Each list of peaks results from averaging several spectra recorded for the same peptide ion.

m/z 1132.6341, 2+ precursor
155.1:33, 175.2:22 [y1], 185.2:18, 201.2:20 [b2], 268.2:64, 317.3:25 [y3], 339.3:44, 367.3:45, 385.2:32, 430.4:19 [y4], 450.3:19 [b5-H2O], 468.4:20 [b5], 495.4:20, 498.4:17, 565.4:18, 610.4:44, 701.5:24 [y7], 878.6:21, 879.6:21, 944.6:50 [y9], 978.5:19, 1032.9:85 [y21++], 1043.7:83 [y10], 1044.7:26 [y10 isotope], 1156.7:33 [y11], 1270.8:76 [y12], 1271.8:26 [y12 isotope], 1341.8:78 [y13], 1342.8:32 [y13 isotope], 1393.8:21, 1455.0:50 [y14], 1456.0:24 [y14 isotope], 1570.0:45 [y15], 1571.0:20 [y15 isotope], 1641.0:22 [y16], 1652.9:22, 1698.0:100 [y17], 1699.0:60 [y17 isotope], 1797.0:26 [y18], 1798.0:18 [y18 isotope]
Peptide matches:
1. VTPGLVGADLANIVNESALLAAR (confidence 99%)
Mods: none
Chemical formula: C99H170N28O32
Matched intensity: 69%
Cleavages seen: 15 of 22
Order taken from the database: V1-T2, P3-L5, N15-E16, S17-L19

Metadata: The analysed material came from Zea mays. Peptides were fragmented with HCD. The fragment scans are low resolution (about ±0.5 m/z).